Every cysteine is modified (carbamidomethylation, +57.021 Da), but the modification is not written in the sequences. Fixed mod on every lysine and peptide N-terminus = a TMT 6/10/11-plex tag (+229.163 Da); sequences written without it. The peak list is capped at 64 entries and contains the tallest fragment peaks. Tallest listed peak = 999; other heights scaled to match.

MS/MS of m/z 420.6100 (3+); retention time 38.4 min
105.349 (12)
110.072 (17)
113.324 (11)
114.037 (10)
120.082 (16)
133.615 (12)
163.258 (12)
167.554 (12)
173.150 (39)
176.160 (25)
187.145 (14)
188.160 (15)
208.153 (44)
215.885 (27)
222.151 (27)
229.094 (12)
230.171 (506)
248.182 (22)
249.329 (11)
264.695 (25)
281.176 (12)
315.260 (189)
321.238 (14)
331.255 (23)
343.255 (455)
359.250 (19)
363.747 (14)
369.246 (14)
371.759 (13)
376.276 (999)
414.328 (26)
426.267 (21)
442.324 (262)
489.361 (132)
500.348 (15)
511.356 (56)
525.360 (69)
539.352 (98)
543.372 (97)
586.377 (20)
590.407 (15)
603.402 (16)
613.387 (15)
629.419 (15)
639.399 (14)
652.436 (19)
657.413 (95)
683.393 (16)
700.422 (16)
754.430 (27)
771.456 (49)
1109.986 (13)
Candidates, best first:
- IVTNNLK 98%
Modifications: only the fixed ones; Monoisotopic mass: 1258.8015 Da; Intensity explained: 81%; Stretches of unproven order: none
Annotation: {"376.276": "y1", "230.171": "whole tag", "343.255": "b1", "442.324": "b2", "315.260": "a1", "489.361": "y2", "543.372": "b3", "657.413": "b4", "525.360": "b3-H2O", "771.456": "b5", "754.430": "b5-NH3", "414.328": "a2", "586.377": "y3-NH3", "359.250": "y1-NH3", "700.422": "y4-NH3", "603.402": "y3", "629.419": "a4", "639.399": "b4-H2O", "229.094": "int. NN"}

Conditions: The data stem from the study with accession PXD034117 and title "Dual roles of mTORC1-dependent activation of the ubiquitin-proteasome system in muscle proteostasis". The sample was obtained from Mus musculus. Sample conditions: material: skeletal muscle. Protein cleavage by trypsin. Which instrument? Q Exactive HF.